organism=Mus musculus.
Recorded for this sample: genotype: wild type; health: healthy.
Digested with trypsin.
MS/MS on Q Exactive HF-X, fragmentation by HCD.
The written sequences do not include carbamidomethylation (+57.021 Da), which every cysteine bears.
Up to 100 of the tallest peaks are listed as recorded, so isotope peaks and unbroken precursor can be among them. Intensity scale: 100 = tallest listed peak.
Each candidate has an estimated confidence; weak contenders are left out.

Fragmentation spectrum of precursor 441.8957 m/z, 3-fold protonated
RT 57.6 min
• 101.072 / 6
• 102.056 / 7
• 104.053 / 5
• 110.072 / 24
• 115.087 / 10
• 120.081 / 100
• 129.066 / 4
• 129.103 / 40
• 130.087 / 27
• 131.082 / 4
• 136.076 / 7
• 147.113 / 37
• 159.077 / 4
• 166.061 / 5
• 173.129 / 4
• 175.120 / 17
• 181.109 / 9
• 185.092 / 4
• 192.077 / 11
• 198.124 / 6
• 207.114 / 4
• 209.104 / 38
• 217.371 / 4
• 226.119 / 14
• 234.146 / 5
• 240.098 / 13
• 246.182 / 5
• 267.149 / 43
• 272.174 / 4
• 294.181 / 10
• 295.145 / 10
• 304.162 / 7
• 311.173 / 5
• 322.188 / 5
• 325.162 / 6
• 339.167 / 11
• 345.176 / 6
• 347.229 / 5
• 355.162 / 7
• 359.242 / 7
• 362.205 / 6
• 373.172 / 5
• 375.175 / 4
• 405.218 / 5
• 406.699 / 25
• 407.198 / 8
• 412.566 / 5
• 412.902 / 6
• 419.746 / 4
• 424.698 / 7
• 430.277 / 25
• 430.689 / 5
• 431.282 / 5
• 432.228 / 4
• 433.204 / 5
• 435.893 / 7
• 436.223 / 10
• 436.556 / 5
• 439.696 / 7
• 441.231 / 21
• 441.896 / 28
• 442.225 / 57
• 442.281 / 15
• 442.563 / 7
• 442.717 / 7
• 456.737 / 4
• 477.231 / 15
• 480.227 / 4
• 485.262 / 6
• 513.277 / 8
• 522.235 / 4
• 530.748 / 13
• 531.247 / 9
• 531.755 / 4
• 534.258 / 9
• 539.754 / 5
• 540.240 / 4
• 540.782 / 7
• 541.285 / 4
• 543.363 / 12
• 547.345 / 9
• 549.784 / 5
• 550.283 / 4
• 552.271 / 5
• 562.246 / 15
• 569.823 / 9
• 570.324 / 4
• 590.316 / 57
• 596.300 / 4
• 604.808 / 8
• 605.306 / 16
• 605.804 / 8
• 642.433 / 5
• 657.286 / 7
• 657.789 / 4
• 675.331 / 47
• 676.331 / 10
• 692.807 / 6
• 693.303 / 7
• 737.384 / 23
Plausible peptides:
1. PQEMGPHTVTVK (very high)
Mods: none | Formula: C57H94N16O18S | Calculated mass: 1322.6653 Da | Mass error: -0.0 ppm | Intensity explained: 29% | Source protein: Filamin-C (Flnc, Q8VHX6) | Location: 2281-2292
Annotated peaks: y1 (147.113), y2 (246.182), y3 (347.229), y5 (547.345), y8²⁺ (419.746), y9²⁺ (485.262), y10²⁺ (549.784), b2 (226.119), b3 (355.162), b8²⁺ (439.696), b10²⁺ (539.754), y1-H2O (129.103), y1-NH3 (130.087), y10-H2O²⁺ (540.782), y11-H2O²⁺ (604.808), y11-NH3²⁺ (605.306), b8-H2O²⁺ (430.689), b9-H2O²⁺ (480.227), b10-H2O²⁺ (530.748), a2 (198.124), parent-H2O³⁺ (435.893), parent-NH3³⁺ (436.223), parent³⁺ (441.896), Q immonium (101.072), E immonium (102.056), M immonium (104.053), H immonium (110.072), parent-NH3³⁺+i (436.556), b10-H2O²⁺+i (531.247), y10-H2O²⁺+i (541.285), y10²⁺+i (550.283), y11-NH3²⁺+i (605.804)